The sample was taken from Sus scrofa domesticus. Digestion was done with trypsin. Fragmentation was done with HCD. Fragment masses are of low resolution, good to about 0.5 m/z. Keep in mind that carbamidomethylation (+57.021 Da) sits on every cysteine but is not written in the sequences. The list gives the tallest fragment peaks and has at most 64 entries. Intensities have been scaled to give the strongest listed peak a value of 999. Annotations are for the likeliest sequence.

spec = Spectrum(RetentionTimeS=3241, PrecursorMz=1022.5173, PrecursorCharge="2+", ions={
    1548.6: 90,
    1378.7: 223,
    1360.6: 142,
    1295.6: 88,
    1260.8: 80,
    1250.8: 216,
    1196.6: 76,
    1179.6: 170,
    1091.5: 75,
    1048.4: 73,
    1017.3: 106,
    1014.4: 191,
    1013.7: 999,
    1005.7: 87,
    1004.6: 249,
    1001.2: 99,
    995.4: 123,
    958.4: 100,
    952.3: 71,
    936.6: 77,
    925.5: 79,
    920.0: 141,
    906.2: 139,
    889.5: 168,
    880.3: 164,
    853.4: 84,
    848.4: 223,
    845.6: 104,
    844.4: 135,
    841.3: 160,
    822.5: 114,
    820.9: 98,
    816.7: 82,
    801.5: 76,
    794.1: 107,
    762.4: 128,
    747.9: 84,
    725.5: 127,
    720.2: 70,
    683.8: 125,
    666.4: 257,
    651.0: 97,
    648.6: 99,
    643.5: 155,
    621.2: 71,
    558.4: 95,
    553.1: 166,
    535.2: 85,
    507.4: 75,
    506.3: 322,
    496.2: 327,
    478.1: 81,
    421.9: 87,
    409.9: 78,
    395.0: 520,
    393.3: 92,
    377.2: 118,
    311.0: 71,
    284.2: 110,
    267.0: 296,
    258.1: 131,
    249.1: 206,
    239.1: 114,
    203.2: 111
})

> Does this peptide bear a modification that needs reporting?
Yes, this peptide has acetylation on the N-terminus.

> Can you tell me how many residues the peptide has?
Residue count: 18.

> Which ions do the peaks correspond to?
393.3 is y3 +FAR | 506.3 is y4 +I | 621.2 is y5 +D | 1179.6 is y10 | 1250.8 is y11 +A | 1378.7 is y12 +Q | 1548.6 is y14 +GI | 889.5 is y16 2+ +QT | 267.0 is b2 +[Acetyl]-SH | 395.0 is b3 +Q | 496.2 is b4 +T | 553.1 is b5 +G | 666.4 is b6 +I | 952.3 is b9 +QAS | 1196.6 is b11 +ED | 1295.6 is b12 +V | 1360.6 is y12-H2O | 249.1 is b2-H2O | 377.2 is b3-H2O | 478.1 is b4-H2O | 535.2 is b5-H2O | 239.1 is a2 | 848.4 is y7 or b8-NH3 | 1013.7 is precursor-H2O 2+ | 507.4 is y4 iso1

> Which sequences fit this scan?
* [Acetyl]-SHQTGIQASEDVKDIFAR - 99%

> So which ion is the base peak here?
m/z 1013.7 is identified as precursor-H2O 2+, representing the whole peptide after loss of water.

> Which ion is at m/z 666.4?
m/z 666.4: b6, the first 6 residues (SHQTGI), charge 1+.